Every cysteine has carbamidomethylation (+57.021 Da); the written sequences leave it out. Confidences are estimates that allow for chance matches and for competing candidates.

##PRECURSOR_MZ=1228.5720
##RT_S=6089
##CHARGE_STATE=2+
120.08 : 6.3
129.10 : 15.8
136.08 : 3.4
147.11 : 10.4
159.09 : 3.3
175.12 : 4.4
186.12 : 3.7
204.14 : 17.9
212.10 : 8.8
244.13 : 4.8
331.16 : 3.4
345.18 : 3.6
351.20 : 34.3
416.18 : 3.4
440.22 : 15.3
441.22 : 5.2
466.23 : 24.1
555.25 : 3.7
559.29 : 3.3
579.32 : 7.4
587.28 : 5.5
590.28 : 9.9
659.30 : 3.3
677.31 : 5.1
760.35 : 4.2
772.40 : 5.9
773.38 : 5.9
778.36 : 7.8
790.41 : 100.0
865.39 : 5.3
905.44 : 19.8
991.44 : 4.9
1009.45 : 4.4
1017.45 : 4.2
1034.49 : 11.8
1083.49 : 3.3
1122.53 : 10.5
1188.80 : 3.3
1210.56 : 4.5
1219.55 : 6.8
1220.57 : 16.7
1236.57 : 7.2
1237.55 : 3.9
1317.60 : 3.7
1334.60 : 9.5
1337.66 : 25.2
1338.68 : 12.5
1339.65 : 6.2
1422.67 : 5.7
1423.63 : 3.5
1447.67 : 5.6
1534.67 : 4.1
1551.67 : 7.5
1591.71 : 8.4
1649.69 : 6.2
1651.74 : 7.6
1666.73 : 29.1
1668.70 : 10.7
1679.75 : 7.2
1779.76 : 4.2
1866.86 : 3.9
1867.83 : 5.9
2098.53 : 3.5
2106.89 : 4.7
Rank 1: KDTSSASTSGSINWEDPNLDFGK
Reliability: very strong, 99%
Next best: nothing close
Chemical formula: C104H158N28O41
Calculated mass: 2455.1139 Da
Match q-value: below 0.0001
Source protein: ATP synthase F(0) complex subunit e, mitochondrial (CAALFM_C400330CA, A0A1D8PL02)
Position in protein: 61-83
Protein's organism: Candida albicans
Observed mass: 2455.129 Da
Order not fixed by the main ion series: K1-D2, S4-A6, G10-S11, P17-N18
Matched peaks: y1 at 147.11, y2 at 204.14, y3 at 351.20, y4 at 466.23, y5 at 579.32, y7 at 790.41, y8 at 905.44, y9 at 1034.49, y10 at 1220.57, y11 at 1334.60, y12 at 1447.67, y14 at 1591.71, y17 at 1866.86, b2 at 244.13, b3 at 345.18, b6 at 590.28, b7 at 677.31, b8 at 778.36, b9 at 865.39, b11 at 1009.45, b12 at 1122.53, b13 at 1236.57, b14 at 1422.67, b15 at 1551.67, b16 at 1666.73, y1-H2O at 129.10, y2-H2O at 186.12, y7-H2O at 772.40, y7-NH3 at 773.38, y9-NH3 at 1017.45, y11-NH3 at 1317.60, b7-H2O at 659.30, b8-H2O at 760.35, b11-H2O at 991.44, b15-NH3 at 1534.67, b16-NH3 at 1649.69, prec-H2O++ at 1219.55, internal PN at 212.10, internal DPNL at 440.22, internal PNLDF at 587.28, immonium F at 120.08, immonium W at 159.09

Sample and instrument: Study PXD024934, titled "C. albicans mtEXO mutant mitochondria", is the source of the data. The sample material stems from Candida albicans. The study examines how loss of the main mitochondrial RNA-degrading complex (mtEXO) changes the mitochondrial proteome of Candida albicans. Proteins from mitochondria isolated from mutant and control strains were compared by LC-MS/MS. The sample: material: isolated mitochondria; extract: FASP trypsin digest. Peptides were produced with trypsin as the protease. The spectra come from LTQ Orbitrap Elite, and fragmentation was by HCD.